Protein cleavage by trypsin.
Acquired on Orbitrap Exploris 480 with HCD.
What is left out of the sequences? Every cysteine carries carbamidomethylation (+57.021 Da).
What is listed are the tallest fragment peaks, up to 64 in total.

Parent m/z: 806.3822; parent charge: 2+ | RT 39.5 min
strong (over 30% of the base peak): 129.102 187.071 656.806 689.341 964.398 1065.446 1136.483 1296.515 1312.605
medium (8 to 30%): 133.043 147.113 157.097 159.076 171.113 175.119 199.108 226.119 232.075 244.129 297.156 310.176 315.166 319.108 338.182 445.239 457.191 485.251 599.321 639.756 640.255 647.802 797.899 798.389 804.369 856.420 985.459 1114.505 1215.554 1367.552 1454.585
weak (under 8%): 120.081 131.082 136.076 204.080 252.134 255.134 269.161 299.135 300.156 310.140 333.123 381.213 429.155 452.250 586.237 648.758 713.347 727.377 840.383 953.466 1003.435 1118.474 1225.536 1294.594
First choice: DALPTEEEQFAAYK - secure
Formula: C72H106N16O26 | Error: +2.1 ppm | Explained intensity: 39% | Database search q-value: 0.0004
Fragment ions: 120.081 is imm(F), 129.102 is y1-H2O, 136.076 is imm(Y), 147.113 is y1, 159.076 is a2, 187.071 is b2, 300.156 is b3, 310.176 is y2, 381.213 is y3, 452.250 is y4, 457.191 is internal PTEE, 586.237 is internal PTEEE, 599.321 is y5, 647.802 is y11-H2O²⁺, 656.806 is y11²⁺, 713.347 is y12²⁺, 727.377 is y6, 856.420 is y7, 985.459 is y8, 1114.505 is y9, 1215.554 is y10, 1294.594 is y11-H2O, 1312.605 is y11
Likely interfering peptide: GVSACATCDGFFYR [z=2] - 157.097 is b2, 175.119 is y1, 244.129 is b3, 315.166 is b4, 338.182 is y2, 485.251 is y3, 689.341 is y5, 804.369 is y6, 964.398 is y7, 1065.446 is y8, 1136.483 is y9, 1296.515 is y10, 1367.552 is y11, 1454.585 is y12